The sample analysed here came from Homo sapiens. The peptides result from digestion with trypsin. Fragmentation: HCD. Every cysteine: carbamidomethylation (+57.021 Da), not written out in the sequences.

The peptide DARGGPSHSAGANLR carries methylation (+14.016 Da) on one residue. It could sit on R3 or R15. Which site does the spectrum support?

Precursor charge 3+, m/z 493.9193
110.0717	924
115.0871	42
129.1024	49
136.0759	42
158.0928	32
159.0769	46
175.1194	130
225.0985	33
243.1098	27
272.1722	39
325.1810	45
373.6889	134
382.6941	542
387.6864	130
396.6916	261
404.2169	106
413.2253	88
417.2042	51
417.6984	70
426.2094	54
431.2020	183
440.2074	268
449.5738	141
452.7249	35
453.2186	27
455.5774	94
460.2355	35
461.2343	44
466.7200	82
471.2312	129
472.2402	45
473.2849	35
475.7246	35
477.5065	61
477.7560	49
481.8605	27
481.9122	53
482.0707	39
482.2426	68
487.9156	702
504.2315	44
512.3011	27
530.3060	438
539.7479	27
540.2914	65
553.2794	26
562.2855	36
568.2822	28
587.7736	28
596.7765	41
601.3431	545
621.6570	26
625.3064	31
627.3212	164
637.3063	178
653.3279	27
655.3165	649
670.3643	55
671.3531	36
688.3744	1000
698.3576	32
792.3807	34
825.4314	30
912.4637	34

R3 is the modified position, so the peptide reads DAR[Methyl]GGPSHSAGANLR. The assignment to R3 agrees with y6 at 601.3431, b7 at 655.3165 and y7 at 688.3744, while the assignment to R15 does not.

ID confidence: confident, 99%
Annotated peaks:
ion	m/z
y1	175.1194
y4	473.2849
y5	530.3060
y6	601.3431
y7	688.3744
y8	825.4314
y8++	413.2253
y9	912.4637
y12++	562.2855
y14+++	455.5774
b5	471.2312
b6	568.2822
b7	655.3165
b8	792.3807
b8++	396.6916
b9++	440.2074
b10++	475.7246
b11++	504.2315
b12++	539.7479
b13++	596.7765
b14++	653.3279
y1-NH3	158.0928
y7-H2O	670.3643
y7-NH3	671.3531
y8-H2O++	404.2169
y12-H2O++	553.2794
b5-H2O	453.2186
b7-H2O	637.3063
b8-H2O++	387.6864
b9-H2O++	431.2020
b10-H2O++	466.7200
b13-H2O++	587.7736
a2	159.0769
a6	540.2914
a7	627.3212
prec-H2O+++	487.9156
internal SH	225.0985
internal GAN	243.1098
immonium H	110.0717